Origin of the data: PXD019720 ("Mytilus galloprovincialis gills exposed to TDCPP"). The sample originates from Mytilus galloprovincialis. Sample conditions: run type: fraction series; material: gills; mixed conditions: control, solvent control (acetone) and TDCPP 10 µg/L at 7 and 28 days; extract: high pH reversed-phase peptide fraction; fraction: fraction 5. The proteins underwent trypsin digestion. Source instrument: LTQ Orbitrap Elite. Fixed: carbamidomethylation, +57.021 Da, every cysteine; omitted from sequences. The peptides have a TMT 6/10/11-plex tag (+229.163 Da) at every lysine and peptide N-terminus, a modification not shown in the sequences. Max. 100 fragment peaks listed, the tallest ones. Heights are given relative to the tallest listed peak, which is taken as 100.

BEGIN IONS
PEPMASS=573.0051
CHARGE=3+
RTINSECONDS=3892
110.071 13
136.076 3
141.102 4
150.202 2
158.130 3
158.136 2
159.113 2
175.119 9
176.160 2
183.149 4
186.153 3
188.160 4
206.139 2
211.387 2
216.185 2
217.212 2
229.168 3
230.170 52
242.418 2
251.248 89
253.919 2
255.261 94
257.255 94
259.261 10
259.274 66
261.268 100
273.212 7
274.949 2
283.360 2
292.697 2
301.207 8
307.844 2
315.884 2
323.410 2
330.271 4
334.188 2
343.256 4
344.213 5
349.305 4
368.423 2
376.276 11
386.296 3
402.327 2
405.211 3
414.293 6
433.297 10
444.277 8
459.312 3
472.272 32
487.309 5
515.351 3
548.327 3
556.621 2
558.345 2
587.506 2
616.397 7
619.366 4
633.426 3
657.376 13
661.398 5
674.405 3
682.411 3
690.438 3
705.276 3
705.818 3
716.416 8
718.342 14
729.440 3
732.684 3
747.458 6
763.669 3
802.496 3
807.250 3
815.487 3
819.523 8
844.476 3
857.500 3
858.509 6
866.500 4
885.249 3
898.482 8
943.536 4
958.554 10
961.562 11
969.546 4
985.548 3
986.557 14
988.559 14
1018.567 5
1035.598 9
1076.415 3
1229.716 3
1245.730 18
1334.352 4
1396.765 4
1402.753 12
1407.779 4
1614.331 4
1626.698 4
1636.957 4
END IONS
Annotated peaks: 175.119: y1 +R, 633.426: y3 +TK, 819.523: y5 +SV, 1035.598: y7 +TD, 1245.730: y9 +PI, 344.213: b2 +GG, 472.272: b3 +Q, 682.411: b5 +PI, 898.482: b7 +TD, 515.351: y2-NH3, 616.397: y3-NH3, 802.496: y5-NH3, 1018.567: y7-NH3, 444.277: a3, 230.170: whole tag
Putative peptide: GGQPITDSVTKR 90%
Molecular formula: C68[13C]8H131N19[15N]2O23; Theoretical neutral mass: 1715.9936 Da; Precursor mass error: -0.1 ppm; Share of listed intensity explained: 18%; Bond coverage: 6 of 11; From protein: Vitellogenin domain-containing protein (MGAL_10B068583, A0A8B6DJL7); Taxon: Mytilus galloprovincialis; Precursor neutral mass: 1715.993 Da; Stretches of unproven order: G1-G2, P4-I5, T6-D7, S8-V9, T10-K11